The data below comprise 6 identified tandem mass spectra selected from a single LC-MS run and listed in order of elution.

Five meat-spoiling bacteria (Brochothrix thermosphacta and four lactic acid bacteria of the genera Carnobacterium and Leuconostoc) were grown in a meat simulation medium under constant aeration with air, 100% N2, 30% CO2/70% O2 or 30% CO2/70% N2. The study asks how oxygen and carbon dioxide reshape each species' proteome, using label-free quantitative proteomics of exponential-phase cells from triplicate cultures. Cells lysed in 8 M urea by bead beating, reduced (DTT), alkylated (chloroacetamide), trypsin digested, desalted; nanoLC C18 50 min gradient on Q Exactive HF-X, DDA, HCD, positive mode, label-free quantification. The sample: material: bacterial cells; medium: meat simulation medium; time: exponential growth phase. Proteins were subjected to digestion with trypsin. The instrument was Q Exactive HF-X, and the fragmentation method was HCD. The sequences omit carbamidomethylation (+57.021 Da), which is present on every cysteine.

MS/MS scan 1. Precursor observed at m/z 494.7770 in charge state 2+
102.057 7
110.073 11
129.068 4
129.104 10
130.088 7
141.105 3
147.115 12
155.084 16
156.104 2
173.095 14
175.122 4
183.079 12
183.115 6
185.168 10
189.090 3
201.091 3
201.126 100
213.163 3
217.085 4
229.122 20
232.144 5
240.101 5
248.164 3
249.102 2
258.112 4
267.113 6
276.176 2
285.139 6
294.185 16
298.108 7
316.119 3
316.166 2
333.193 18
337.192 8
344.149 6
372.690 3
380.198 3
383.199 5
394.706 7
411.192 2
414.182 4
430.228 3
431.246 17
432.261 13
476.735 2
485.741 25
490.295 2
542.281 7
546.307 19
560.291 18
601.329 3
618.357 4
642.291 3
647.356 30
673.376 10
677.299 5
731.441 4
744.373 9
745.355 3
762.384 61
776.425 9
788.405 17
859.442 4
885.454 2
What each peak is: 147.115 -> y1, 129.104 -> y1-H2O, 130.088 -> y1-NH3, 102.057 -> a1, 240.101 -> b2-H2O, 731.441 -> y6, 618.357 -> y5, 258.112 -> b2, 601.329 -> y5-NH3, 248.164 -> y2, 490.295 -> y4
Likeliest peptide: EQIQELTK
Probability: 0.90
Alternative assignments: -
Modified residues: none; Elemental formula: C42H73N11O16; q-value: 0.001; Species: Carnobacterium divergens
Probably co-isolated: DLDTNVTGR (2+, m/z 495.75): 175.122 -> y1, 229.122 -> b2, 232.144 -> y2, 333.193 -> y3, 344.149 -> b3, 432.261 -> y4, 546.307 -> y5, 647.356 -> y6, 762.384 -> y7

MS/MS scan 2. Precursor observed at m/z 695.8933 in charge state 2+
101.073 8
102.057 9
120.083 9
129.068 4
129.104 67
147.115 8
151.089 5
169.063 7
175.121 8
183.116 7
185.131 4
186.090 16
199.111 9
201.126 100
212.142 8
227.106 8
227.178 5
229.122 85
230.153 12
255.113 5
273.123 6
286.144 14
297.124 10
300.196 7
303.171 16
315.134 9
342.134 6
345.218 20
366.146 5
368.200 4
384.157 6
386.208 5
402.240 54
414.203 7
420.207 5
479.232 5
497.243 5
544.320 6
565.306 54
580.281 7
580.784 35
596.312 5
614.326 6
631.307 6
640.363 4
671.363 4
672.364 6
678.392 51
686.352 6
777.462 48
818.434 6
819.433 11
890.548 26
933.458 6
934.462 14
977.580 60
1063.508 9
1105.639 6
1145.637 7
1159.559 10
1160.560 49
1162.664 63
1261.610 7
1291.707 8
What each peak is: 201.126 -> a2, 229.122 -> b2, 129.104 -> y1-H2O, 1162.664 -> y11, 977.580 -> y9, 402.240 -> y4, 565.306 -> y5, 678.392 -> y6, 777.462 -> y7, 890.548 -> y8, 345.218 -> y3, 186.090 -> internal-GQ, 286.144 -> b3, 230.153 -> y2-H2O, 297.124 -> internal-EGQ-H2O, 199.111 -> internal-PT, 315.134 -> internal-EGQ, 102.057 -> imm. E, 101.073 -> imm. Q, 147.115 -> y1, 1291.707 -> y12, 414.203 -> b4, 1145.637 -> y11-NH3, 300.196 -> internal-SLV, 273.123 -> internal-GQS, 614.326 -> b6, 1105.639 -> y10, 544.320 -> y10-H2O^2+, 596.312 -> b6-H2O, 386.208 -> a4, 255.113 -> internal-GQS-H2O
Likeliest peptide: VEGQSLVIYGPTK
Probability: 0.99
Alternative assignments: -
Modified residues: none; Elemental formula: C63H103N15O20; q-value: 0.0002; Species: Carnobacterium divergens
Probably co-isolated: KTPEDFGYYIR (2+, m/z 694.85): 175.121 -> y1, 671.363 -> y5, 818.434 -> y6, 933.458 -> y7, 1159.559 -> y9

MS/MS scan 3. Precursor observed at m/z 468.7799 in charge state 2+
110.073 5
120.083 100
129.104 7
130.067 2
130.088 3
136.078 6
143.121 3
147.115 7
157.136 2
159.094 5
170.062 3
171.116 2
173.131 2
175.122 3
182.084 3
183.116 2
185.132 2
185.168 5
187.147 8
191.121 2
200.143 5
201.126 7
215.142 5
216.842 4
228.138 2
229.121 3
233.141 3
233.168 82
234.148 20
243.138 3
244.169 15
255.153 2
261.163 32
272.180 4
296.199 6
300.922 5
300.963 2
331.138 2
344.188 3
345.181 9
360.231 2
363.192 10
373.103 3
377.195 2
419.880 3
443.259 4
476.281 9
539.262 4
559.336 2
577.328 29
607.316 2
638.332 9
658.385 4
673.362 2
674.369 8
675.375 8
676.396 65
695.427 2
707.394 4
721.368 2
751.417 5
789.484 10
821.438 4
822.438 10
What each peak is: 120.083 -> imm. F, 233.168 -> a2, 676.396 -> y6, 261.163 -> b2, 577.328 -> y5, 234.148 -> y2, 363.192 -> y3, 789.484 -> y7, 476.281 -> y4, 345.181 -> y3-H2O, 187.147 -> internal-TL-CO, 129.104 -> y1-H2O, 201.126 -> internal-VT, 147.115 -> y1, 215.142 -> internal-TL, 658.385 -> y6-H2O, 443.259 -> internal-VTLE, 130.088 -> y1-NH3, 243.138 -> internal-LE, 344.188 -> internal-TLE, 183.116 -> internal-VT-H2O, 173.131 -> internal-VT-CO, 360.231 -> b3
Likeliest peptide: FLVTLESK
Probability: 0.99
Alternative assignments: -
Modified residues: none; Elemental formula: C44H73N9O13; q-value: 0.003

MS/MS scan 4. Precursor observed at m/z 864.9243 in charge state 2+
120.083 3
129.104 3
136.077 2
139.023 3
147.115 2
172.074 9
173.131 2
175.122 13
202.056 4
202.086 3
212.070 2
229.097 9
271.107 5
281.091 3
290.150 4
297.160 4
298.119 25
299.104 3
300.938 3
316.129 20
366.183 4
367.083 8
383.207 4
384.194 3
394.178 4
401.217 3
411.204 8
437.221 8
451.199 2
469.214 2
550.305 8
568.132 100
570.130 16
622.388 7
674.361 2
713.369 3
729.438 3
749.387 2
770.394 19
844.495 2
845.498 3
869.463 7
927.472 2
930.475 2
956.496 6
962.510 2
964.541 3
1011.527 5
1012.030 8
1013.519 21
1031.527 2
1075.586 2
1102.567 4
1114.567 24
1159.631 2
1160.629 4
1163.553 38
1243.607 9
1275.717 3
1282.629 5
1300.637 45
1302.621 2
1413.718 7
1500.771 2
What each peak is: 1300.637 -> y12, 298.119 -> b4-H2O, 1114.567 -> y10, 1013.519 -> y9, 316.129 -> b4, 770.394 -> y6, 175.122 -> y1, 172.074 -> b2, 229.097 -> b3, 1243.607 -> y11, 550.305 -> y4, 411.204 -> b5-H2O, 437.221 -> y3, 1413.718 -> y13, 869.463 -> y7, 956.496 -> y8, 1282.629 -> y12-H2O, 290.150 -> y2, 299.104 -> b4-NH3, 713.369 -> y5, 202.086 -> internal-GGS, 120.083 -> imm. F, 212.070 -> b3-NH3, 136.077 -> imm. Y, 469.214 -> b6-NH3
Likeliest peptide: NGGSIGETGSVGYLFDR
Probability: 0.99
Alternative assignments: -
Modified residues: none; Elemental formula: C74H113N21O27; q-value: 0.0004; Species: Carnobacterium divergens

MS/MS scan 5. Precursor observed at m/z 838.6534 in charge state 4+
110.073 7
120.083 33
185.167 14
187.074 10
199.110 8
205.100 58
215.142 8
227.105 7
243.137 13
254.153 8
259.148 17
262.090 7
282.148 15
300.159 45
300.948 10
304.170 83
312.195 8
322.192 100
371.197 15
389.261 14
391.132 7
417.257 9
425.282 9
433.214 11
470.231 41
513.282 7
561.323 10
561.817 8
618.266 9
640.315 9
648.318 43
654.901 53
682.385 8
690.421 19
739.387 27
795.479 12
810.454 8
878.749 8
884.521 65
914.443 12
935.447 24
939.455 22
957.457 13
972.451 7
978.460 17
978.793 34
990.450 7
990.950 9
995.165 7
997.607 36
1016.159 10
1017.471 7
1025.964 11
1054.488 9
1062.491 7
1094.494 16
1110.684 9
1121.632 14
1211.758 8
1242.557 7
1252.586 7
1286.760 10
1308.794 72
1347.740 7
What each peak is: 322.192 -> y2, 304.170 -> b3, 205.100 -> b2, 300.159 -> internal-EGL, 648.318 -> y6, 470.231 -> y9^2+, 120.083 -> imm. F, 939.455 -> y9, 1094.494 -> y20^2+, 282.148 -> internal-EGL-H2O, 1025.964 -> y19^2+, 990.950 -> y18^2+ iso1, 1054.488 -> y10, 1062.491 -> y20-CH4SO^2+, 110.073 -> imm. H, 391.132 -> internal-DQM[Oxidation], 990.450 -> y18^2+
Likeliest peptide: FGVVEGLM[Oxidation]TTIHAYTGDQM[Oxidation]TLDGPHPGGDFR
Probability: 0.90
Alternative assignments: -
Modified residues: oxidation on M8 and oxidation on M19; Elemental formula: C146H219N39O48S2; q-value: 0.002; Species: Carnobacterium divergens

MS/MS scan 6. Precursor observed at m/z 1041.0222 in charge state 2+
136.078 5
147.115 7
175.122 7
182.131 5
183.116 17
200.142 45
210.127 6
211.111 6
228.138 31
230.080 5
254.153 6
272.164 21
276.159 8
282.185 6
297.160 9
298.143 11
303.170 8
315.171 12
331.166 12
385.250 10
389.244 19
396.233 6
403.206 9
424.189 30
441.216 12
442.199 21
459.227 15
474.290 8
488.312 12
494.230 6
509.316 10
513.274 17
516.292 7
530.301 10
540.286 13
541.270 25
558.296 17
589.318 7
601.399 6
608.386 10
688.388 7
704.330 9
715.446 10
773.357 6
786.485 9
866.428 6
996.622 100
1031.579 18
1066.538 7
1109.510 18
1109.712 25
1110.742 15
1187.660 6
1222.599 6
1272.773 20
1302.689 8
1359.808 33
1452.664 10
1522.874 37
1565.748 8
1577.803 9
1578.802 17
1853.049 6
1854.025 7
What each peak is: 272.164 -> b3, 1109.510 -> y10, 1452.664 -> y13, 385.250 -> b4, 474.290 -> y3, 1565.748 -> y14, 516.292 -> b5, 175.122 -> y1, 866.428 -> y7, 1222.599 -> y11, 254.153 -> b3-H2O
Likeliest peptide: SAILMLDDIGADSMSSWIR
Probability: 0.90
Alternative assignments: -
Modified residues: none; Elemental formula: C89H145N23O30S2; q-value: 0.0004
Probably co-isolated: QVSSGVYSYLPLANLVLEK (2+, m/z 1040.58): 147.115 -> y1, 228.138 -> b2, 276.159 -> y2, 315.171 -> b3, 389.244 -> y3, 459.227 -> b5, 488.312 -> y4, 558.296 -> b6, 601.399 -> y5, 715.446 -> y6, 786.485 -> y7, 996.622 -> y9, 1109.712 -> y10, 1272.773 -> y11, 1359.808 -> y12, 1522.874 -> y13